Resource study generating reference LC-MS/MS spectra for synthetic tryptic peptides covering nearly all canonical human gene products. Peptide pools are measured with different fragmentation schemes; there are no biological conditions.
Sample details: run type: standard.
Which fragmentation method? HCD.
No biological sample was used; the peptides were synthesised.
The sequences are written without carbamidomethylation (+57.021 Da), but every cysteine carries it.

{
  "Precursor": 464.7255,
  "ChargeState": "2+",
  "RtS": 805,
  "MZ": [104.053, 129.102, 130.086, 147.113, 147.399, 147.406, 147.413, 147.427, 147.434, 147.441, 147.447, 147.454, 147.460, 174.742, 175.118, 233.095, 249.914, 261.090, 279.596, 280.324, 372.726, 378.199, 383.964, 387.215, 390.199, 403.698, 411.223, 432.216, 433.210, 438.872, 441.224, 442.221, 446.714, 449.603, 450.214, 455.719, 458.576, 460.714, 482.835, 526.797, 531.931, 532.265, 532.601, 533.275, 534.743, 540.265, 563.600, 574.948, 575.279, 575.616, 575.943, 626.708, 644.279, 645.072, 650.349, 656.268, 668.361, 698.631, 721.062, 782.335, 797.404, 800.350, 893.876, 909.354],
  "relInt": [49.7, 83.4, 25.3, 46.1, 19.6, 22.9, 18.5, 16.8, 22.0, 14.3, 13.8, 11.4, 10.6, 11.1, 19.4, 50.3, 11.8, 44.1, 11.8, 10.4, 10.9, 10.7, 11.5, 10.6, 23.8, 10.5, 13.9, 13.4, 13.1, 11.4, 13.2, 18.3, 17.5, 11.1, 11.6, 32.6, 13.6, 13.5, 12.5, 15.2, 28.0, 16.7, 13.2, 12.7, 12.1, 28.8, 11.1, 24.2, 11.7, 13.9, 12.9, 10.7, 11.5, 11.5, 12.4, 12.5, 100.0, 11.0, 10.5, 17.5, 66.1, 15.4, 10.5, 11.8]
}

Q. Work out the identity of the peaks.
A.
y1 +K 147.113
y3 +TY 411.223
y4 +E 540.265
y5 +K 668.361
y6 +E 797.404
b2 +ME 261.090
b6 782.335
y1-H2O 129.102
y1-NH3 130.086
y5-H2O 650.349
y6-H2O²⁺ 390.199
a2 233.095
parent-H2O²⁺ 455.719
Imm-M 104.053

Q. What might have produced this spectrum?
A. MEKETYK (98%)

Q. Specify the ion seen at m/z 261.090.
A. Peak m/z 261.090 -> b2: the first 2 residues (ME), charge 1+.

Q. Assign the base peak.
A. At m/z 668.361 the ion is y5, which denotes the last 5 residues (KETYK), charge 1+.

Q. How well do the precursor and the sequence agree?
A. The error is -0.8 ppm, given a calculated m/z of 464.7259.

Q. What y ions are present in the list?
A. y1, y3, y4, y5 and y6.